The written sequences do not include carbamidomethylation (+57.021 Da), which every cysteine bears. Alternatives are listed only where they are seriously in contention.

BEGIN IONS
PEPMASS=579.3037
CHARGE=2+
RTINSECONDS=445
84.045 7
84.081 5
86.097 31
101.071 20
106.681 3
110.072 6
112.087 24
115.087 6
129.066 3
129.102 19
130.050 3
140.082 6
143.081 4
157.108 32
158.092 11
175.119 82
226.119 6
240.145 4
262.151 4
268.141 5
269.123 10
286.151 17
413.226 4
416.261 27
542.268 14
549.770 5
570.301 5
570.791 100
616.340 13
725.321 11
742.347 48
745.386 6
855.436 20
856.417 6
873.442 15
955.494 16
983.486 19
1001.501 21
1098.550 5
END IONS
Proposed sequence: RQQEAELQR - confident
Precursor error: -1.8 ppm; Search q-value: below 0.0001; From protein: Uncharacterized protein (MXAN_1263, Q1DCV3); Location: 155-163; Species: Myxococcus xanthus; Precursor neutral mass: 1156.593 Da
Assigned peaks: 175.119 (y1 +R); 416.261 (y3 +LQ); 616.340 (y5 +AE); 745.386 (y6 +E); 873.442 (y7 +Q); 1001.501 (y8 +Q); 413.226 (b3 +RQQ); 542.268 (b4 +E); 742.347 (b6 +AE); 855.436 (b7 +L); 983.486 (b8 +Q); 157.108 (y1-H2O); 158.092 (y1-NH3); 286.151 (y2-NH3); 856.417 (y7-NH3); 268.141 (b2-NH3); 725.321 (b6-NH3); 955.494 (a8); 570.301 (p-H2O^2); 570.791 (p-NH3^2); 84.045 (imm E-H2O); 86.097 (imm L/I); 101.071 (imm Q); 112.087 (imm R-NH3)

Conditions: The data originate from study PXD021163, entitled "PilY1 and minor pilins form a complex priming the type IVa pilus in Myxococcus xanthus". The sample under study is from Myxococcus xanthus DK 1622. Experimental condition: strain: DK1622 derivative. The peptides come from proteins digested with trypsin. The instrument in this experiment was Q Exactive.